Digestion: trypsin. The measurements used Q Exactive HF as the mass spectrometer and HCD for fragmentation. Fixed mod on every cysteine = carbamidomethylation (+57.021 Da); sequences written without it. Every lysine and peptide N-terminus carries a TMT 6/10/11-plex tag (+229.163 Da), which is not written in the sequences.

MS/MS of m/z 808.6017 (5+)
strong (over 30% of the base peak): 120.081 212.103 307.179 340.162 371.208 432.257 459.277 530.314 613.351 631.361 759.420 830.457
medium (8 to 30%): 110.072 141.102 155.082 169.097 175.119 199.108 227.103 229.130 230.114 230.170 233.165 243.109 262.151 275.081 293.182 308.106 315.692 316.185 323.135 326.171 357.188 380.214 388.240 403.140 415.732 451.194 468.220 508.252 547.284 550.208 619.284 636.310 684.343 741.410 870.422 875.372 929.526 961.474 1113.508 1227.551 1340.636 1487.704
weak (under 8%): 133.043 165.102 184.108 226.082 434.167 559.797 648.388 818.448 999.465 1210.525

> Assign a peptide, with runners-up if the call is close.
#1 SAAATQAVPAPNQQPEVFCNQIFINNEWHDAVSR [99%]

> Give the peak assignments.
530.31 → b4
459.28 → b3
830.46 → b7
212.10 → internal PN
759.42 → b6
613.35 → b5-H2O
432.26 → y4
631.36 → b5
120.08 → Imm-F
340.16 → internal PNQ
468.22 → internal PNQQ
227.10 → internal PE
1227.55 → y10
684.34 → y6
870.42 → y7
1487.70 → y12
636.31 → internal PAPNQQ
388.24 → b2
547.28 → y5
929.53 → b8
1340.64 → y11
326.17 → internal PEV
230.11 → internal TQ
243.11 → internal NQ
230.17 → whole tag
308.11 → internal FC
403.14 → internal CNQ
110.07 → Imm-H
262.15 → y2
1113.51 → y9
175.12 → y1
741.41 → b6-H2O
199.11 → internal PE-CO
275.08 → internal CN
169.10 → internal PA
508.25 → internal PAPNQ
141.10 → internal PA-CO
550.21 → internal FCNQ
999.47 → y8
184.11 → internal PN-CO
133.04 → Imm-C(cam)
1210.53 → y10-NH3

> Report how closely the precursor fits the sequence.
Calculation gives m/z 808.6002, hence an error of +1.9 ppm.